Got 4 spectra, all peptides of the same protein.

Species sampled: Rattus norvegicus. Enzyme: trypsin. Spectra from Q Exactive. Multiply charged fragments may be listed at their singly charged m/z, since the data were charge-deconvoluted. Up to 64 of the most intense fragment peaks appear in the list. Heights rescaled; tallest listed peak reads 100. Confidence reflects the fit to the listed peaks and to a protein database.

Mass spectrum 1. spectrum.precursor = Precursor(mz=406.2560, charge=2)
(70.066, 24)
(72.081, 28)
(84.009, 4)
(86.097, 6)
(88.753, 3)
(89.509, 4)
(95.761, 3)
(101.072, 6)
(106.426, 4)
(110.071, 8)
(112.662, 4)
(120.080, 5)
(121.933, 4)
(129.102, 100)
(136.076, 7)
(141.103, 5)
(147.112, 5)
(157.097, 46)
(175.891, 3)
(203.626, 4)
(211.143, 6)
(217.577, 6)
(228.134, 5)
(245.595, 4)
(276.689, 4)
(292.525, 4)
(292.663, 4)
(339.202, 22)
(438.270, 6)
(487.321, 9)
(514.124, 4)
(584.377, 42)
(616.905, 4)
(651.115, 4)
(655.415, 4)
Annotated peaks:
y1: 147.112
y4: 487.321
y5: 584.377
y6: 655.415
b2: 157.097
b3: 228.134
b5: 438.270
a2: 129.102
int(PL): 211.143
int(PLQ): 339.202
imm P: 70.066
imm V: 72.081
imm L/I: 86.097
imm Q: 101.072
Candidate: GVAPLQVK
How sure: high, 98%

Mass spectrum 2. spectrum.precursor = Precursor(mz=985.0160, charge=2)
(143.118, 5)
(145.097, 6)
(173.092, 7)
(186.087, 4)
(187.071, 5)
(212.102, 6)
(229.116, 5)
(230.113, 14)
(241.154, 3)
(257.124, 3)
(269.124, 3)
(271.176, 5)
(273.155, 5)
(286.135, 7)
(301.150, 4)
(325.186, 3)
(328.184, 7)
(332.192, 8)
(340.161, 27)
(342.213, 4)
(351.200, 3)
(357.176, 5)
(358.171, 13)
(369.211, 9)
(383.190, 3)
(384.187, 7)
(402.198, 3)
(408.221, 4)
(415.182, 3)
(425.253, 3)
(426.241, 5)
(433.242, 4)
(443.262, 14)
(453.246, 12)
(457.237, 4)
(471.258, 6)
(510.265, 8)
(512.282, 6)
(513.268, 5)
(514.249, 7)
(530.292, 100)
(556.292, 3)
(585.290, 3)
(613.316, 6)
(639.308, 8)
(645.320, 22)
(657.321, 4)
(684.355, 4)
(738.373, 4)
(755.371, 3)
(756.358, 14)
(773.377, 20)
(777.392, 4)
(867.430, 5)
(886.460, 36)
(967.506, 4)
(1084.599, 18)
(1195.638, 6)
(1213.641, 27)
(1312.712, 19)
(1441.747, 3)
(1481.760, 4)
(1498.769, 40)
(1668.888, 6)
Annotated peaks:
y3: 332.192
y4: 433.242
y5: 530.292
y6: 645.320
y7: 773.377
y8: 886.460
y10: 1084.599
y11: 1213.641
y12: 1312.712
y13: 1441.747
y14: 1498.769
y16: 1668.888
b2: 173.092
b3: 230.113
b4: 301.150
b5: 358.171
b6: 471.258
b8: 657.321
y5-H2O: 512.282
y5-NH3: 513.268
y7-H2O: 755.371
y7-NH3: 756.358
y11-H2O: 1195.638
y14-NH3: 1481.760
b3-H2O: 212.102
b5-H2O: 340.161
b6-H2O: 453.246
b7-H2O: 510.265
b8-H2O: 639.308
b9-H2O: 738.373
a2: 145.097
a4: 273.155
a6: 443.262
int(GQ): 186.087
int(GE): 187.071
int(EV): 229.116
int(AGAG): 257.124
int(VEV): 328.184
int(IQD): 357.176
int(PTGQ): 384.187
int(GEVE): 415.182
Candidate: TAGAGIGEVEVVIQDPTGQK
How sure: high, 99%

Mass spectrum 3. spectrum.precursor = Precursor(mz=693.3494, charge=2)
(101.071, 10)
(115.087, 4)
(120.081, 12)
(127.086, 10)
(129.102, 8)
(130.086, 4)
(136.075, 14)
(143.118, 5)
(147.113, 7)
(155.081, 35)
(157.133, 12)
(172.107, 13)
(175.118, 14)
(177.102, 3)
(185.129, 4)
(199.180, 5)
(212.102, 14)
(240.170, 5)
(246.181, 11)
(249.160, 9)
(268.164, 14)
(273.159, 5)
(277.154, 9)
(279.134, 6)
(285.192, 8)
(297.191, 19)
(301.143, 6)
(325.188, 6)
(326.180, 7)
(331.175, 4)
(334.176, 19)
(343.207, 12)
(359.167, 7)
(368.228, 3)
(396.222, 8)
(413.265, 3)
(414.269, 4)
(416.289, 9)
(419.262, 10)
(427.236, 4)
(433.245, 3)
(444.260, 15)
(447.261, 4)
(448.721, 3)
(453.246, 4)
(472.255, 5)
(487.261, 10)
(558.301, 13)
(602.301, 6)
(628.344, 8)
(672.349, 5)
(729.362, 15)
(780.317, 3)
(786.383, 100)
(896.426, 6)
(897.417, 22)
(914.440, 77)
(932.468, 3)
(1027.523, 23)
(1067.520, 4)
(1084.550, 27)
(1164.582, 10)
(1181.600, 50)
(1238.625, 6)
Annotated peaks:
y1: 175.118
y3: 343.207
y5: 487.261
y6: 558.301
y7: 672.349
y8: 729.362
y9: 786.383
y10: 914.440
y11: 1027.523
y12: 1084.550
y13: 1181.600
y14: 1238.625
b4: 359.167
b5: 472.255
y3-NH3: 326.180
y10-H2O: 896.426
y10-NH3: 897.417
y10-H2O^2: 448.721
y12-NH3: 1067.520
y13-NH3: 1164.582
a2: 177.102
a4: 331.175
a5: 444.260
int(GP-CO): 127.086
int(GP): 155.081
int(GPG): 212.102
int(PGL): 268.164
int(GPGL): 325.188
int(PGLQ): 396.222
int(PGLQG): 453.246
imm Q: 101.071
imm F: 120.081
Candidate: FGPGLQGGNAGSPAR
How sure: high, 99%

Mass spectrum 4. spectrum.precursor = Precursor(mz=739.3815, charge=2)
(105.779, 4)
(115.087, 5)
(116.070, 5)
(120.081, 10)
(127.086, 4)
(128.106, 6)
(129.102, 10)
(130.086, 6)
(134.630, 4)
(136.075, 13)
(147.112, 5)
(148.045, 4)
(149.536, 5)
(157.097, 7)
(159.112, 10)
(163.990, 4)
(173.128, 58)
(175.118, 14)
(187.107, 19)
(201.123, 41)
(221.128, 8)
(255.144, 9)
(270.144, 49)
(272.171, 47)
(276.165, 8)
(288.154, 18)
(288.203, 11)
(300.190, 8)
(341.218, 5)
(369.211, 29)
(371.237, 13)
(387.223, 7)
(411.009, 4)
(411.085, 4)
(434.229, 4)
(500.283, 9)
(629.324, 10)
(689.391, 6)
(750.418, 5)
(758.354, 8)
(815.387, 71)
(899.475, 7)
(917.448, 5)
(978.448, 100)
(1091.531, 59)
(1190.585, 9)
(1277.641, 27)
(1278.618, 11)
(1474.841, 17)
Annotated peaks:
y1: 175.118
y2: 272.171
y3: 371.237
y4: 500.283
y5: 629.324
y7: 815.387
y8: 978.448
y9: 1091.531
y11: 1277.641
b2: 201.123
b3: 288.154
b4: 387.223
y2-NH3: 255.144
b3-H2O: 270.144
b4-H2O: 369.211
a2: 173.128
int(SV-CO): 159.112
int(SV): 187.107
int(ISV): 300.190
imm Y: 136.075
Candidate: SISVLYGEEEVPR
How sure: high, 99%

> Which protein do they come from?
Filamin A (Flna, A0A8I5ZV49).